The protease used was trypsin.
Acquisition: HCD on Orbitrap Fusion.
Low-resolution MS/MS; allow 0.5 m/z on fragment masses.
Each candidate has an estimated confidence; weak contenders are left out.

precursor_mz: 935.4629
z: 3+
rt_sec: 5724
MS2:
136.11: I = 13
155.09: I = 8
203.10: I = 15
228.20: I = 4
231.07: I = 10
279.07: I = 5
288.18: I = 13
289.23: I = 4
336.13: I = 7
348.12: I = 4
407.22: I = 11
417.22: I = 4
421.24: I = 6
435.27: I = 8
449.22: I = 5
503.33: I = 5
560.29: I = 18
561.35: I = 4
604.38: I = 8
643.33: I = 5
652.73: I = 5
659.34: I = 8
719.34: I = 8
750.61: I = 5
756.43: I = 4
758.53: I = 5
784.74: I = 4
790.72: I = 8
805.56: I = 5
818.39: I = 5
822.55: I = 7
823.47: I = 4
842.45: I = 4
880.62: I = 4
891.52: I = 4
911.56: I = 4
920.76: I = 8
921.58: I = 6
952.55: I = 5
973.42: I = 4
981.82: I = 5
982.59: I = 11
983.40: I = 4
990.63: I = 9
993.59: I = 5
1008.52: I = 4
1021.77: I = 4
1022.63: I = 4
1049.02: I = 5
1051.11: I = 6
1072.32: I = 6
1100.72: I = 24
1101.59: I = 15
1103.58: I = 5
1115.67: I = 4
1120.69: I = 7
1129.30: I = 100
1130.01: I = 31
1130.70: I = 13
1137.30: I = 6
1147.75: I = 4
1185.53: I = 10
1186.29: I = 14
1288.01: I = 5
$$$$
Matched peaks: 604.38 y5 | 719.34 y6 | 818.39 y7 | 758.53 y13++ | 1021.77 y18++ | 1100.72 y20++ | 1129.30 y21++ | 1185.53 y22++ | 231.07 b2 | 288.18 b3 | 435.27 b4 | 750.61 b15++ | 417.22 b4-H2O | 203.10 a2 | 407.22 a4 | 920.76 y16++ or b18-H2O++
First choice: VMGFIGGTSDRPAPISDK(fo)EVDAIMNR
Confidence: 0.60
Lower-ranked matches: VMGFIGGTSDRPAPIS(fo)DKEVDAIMNR [0.30]; another sequence or form [0.10]
Same sequence; the site is what is uncertain.